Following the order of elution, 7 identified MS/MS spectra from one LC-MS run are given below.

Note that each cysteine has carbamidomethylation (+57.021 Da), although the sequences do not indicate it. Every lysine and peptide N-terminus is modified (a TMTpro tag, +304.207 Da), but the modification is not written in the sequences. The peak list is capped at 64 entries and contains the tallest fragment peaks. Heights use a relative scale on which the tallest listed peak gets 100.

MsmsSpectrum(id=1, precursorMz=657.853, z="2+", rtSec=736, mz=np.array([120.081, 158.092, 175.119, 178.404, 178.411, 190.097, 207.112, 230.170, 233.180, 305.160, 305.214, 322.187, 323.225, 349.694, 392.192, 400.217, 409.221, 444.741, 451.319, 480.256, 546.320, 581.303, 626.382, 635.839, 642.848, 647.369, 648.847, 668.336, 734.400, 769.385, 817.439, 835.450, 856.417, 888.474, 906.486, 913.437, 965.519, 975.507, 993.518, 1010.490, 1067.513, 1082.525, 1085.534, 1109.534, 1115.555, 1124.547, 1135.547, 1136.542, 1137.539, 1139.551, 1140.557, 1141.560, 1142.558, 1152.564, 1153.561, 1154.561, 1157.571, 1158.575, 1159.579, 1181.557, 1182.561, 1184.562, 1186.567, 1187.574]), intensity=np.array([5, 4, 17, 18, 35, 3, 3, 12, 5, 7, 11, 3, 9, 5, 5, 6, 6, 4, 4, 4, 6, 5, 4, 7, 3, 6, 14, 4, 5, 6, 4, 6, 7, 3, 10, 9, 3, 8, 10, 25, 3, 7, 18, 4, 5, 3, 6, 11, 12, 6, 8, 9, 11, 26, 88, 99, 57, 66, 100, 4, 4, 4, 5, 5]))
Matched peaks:
120.081 → immonium F
158.092 → y1-NH3
175.119 → y1
305.160 → y2-NH3
305.214 → intact tag
322.187 → y2
392.192 → y3-NH3
409.221 → y3
480.256 → y4
546.320 → b3
581.303 → y5
647.369 → b4
648.847 → precursor-H2O^2+
668.336 → y6
734.400 → b5
769.385 → y7
817.439 → b6-H2O
835.450 → b6
856.417 → y8
888.474 → b7-H2O
906.486 → b7
913.437 → y9
965.519 → a8
975.507 → b8-H2O
993.518 → b8
Best candidate: PGSTSTASFR
Match probability: 0.99

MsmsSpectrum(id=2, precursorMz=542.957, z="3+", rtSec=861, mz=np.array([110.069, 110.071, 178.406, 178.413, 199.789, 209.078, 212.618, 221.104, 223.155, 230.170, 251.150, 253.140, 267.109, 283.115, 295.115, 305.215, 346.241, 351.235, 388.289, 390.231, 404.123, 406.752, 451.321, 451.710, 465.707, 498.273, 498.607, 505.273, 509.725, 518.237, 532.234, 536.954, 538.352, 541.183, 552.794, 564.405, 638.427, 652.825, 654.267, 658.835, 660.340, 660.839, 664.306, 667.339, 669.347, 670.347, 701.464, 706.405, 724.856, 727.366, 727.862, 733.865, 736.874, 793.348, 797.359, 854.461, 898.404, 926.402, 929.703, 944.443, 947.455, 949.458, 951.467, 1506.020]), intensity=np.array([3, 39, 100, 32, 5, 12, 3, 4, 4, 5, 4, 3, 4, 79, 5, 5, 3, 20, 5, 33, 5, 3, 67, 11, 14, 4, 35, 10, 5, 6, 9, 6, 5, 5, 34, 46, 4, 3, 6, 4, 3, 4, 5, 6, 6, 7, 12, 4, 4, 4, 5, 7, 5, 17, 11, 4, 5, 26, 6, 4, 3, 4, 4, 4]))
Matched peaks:
110.071 → immonium H
305.215 → intact tag
351.235 → y3^2+
404.123 → internal CNE
406.752 → y4-H2O^2+
451.321 → y1
532.234 → b5^2+
536.954 → precursor-H2O^3+
541.183 → internal CNEH
552.794 → y6^2+
564.405 → y2
701.464 → y3
797.359 → b3
898.404 → a4
926.402 → b4
Best candidate: W[Dioxidation]CNEHLK
Match probability: 0.90

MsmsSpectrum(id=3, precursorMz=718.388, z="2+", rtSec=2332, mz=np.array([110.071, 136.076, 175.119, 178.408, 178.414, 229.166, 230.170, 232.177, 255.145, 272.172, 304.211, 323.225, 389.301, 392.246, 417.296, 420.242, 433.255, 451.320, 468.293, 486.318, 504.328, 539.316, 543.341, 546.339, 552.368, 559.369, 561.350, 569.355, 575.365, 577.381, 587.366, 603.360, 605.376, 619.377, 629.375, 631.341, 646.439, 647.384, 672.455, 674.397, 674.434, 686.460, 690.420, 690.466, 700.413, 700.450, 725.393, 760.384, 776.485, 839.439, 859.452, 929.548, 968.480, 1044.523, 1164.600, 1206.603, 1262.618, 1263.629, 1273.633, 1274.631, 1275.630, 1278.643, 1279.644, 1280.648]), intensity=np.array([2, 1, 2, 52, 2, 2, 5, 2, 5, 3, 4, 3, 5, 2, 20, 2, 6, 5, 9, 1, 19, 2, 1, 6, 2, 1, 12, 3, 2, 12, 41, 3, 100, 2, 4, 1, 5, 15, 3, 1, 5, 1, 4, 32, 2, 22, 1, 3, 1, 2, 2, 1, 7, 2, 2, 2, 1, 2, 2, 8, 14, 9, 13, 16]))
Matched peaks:
175.119 → y1
255.145 → y2-NH3
272.172 → y2
392.246 → b1
468.293 → y4
539.316 → b2
725.393 → b3
839.439 → b4
968.480 → b5
1044.523 → y8
1164.600 → b7
Best candidate: SFWNEPVPR
Match probability: 0.90

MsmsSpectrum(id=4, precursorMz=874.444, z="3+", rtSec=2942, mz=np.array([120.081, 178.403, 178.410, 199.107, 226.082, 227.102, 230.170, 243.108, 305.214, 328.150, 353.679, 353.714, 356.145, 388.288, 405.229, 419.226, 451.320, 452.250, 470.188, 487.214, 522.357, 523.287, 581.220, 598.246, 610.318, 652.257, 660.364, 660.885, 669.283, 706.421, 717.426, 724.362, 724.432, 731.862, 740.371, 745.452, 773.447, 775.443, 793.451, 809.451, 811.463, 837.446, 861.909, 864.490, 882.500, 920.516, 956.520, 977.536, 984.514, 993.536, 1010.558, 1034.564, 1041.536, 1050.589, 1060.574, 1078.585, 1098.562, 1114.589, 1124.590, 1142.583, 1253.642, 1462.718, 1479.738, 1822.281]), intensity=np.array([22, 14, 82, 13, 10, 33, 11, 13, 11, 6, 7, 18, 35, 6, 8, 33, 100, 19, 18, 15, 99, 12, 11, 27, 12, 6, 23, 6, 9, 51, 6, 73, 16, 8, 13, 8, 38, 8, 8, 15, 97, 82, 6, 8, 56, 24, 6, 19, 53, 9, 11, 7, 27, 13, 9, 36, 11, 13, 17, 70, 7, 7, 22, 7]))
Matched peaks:
120.081 → immonium F
199.107 → internal TP
227.102 → internal PE
243.108 → internal NQ
305.214 → intact tag
328.150 → internal TPE
356.145 → internal PEE
419.226 → internal IFGT
451.320 → y1
452.250 → b1
470.188 → internal PEEN
522.357 → y2
523.287 → b2
598.246 → internal PEENQ
610.318 → b3
660.364 → b4-CH4SO
669.283 → internal PEENQA
706.421 → y3-H2O
724.362 → b4
724.432 → y3
731.862 → y10-NH3^2+
740.371 → y10^2+
773.447 → b5-CH4SO
793.451 → y4-H2O
809.451 → a5
811.463 → y4
837.446 → b5
864.490 → y5-H2O
882.500 → y5
920.516 → b6-CH4SO
956.520 → a6
977.536 → b7-CH4SO
984.514 → b6
993.536 → y6-NH3
1010.558 → y6
1041.536 → b7
1078.585 → b8-CH4SO
1114.589 → a8
1142.583 → b8
1253.642 → y8
1462.718 → y10-NH3
1479.738 → y10
Best candidate: M[Oxidation]ASNIFGTPEENQASW[Oxidation]AK
Match probability: 0.90

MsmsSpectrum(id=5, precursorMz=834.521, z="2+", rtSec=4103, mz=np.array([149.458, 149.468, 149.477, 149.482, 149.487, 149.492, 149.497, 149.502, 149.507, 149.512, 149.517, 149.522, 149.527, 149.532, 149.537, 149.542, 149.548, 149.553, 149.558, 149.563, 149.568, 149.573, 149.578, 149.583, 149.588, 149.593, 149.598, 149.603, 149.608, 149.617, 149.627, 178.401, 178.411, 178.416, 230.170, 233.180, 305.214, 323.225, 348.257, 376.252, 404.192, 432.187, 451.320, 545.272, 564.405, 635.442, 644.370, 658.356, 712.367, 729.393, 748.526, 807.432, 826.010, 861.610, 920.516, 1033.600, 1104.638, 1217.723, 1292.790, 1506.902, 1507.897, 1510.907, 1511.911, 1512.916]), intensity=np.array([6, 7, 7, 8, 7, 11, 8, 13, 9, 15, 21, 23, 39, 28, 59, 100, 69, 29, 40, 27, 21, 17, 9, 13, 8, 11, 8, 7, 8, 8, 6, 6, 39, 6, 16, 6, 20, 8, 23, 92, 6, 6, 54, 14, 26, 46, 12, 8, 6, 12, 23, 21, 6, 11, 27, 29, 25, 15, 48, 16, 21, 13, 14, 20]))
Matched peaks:
305.214 → intact tag
348.257 → a1
376.252 → b1
432.187 → internal PGNY
451.320 → y1
545.272 → internal PGNYL
564.405 → y2
635.442 → y3
644.370 → b4
658.356 → internal PGNYLI
748.526 → y4
807.432 → b5
826.010 → precursor-NH3^2+
861.610 → y5
920.516 → b6
1033.600 → b7
1104.638 → b8
1217.723 → b9
1292.790 → y9
Best candidate: APGNYLIAIK
Match probability: 0.99

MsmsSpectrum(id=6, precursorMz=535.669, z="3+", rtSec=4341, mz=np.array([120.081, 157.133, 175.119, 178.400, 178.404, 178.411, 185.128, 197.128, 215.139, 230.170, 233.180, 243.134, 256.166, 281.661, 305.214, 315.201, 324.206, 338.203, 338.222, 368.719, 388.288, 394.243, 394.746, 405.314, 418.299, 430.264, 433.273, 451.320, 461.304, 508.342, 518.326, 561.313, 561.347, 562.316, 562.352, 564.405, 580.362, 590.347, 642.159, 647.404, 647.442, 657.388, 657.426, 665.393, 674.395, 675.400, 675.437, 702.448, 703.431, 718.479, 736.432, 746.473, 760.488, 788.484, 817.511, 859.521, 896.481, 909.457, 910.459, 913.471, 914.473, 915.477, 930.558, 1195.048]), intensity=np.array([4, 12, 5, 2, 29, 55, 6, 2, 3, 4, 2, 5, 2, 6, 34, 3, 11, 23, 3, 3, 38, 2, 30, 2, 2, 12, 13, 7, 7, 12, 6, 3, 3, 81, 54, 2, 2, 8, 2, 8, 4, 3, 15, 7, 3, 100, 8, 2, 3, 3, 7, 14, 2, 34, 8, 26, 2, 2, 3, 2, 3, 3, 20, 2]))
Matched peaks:
157.133 → internal LA-CO
185.128 → internal LA
215.139 → internal EI-CO
243.134 → internal EI
256.166 → internal LAA
305.214 → intact tag
338.222 → y3^2+
433.273 → b1
451.320 → y1
562.316 → b2
562.352 → y2
647.404 → a3
657.388 → b3-H2O
657.426 → y3-H2O
675.400 → b3
675.437 → y3
746.473 → y4
760.488 → a4
788.484 → b4
817.511 → y5
859.521 → b5
930.558 → b6
Best candidate: QEILAALE[Dehydrated]K
Match probability: 0.90

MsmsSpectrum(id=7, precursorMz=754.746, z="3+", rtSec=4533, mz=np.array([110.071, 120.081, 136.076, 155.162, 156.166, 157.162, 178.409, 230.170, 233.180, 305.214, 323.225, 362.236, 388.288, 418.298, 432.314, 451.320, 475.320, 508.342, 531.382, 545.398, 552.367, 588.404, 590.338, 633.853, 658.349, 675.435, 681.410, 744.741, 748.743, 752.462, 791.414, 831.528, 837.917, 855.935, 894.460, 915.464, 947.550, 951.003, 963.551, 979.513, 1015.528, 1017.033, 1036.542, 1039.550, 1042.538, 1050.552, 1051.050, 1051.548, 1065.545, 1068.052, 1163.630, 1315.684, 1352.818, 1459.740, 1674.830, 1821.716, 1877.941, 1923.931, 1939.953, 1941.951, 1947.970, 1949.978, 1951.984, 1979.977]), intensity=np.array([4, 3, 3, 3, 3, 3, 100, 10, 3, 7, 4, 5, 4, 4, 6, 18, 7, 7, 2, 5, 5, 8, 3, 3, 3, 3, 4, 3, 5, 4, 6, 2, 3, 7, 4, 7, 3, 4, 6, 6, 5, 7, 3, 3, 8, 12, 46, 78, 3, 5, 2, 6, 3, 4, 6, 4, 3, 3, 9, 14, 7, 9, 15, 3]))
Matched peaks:
305.214 → intact tag
362.236 → b1
451.320 → y1
475.320 → b2
552.367 → y2
588.404 → b3
658.349 → y8^2+
675.435 → b4
681.410 → y3
748.743 → precursor-H2O^3+
837.917 → y12^2+
894.460 → y13^2+
947.550 → b7
951.003 → y14^2+
1315.684 → y8
1459.740 → y10
1674.830 → y12
Best candidate: GLLSQGSPLSWEETK and a sodium ion in place of a proton (+21.982 Da), position not fixed by the fragments
Match probability: 0.90

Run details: The sample under study is from Homo sapiens. The sample: strain: HCT116; material: cell lysate; extract: soluble fraction after 48-58 °C heat gradient; multiplexed treatments: water control, O-acetyl-ADP-ribose, ADP-ribose, nicotinamide, NAD, AMP (1 mM each). Peptides were produced with trypsin as the protease. Fragment spectra were generated by HCD and measured on Orbitrap Fusion Lumos.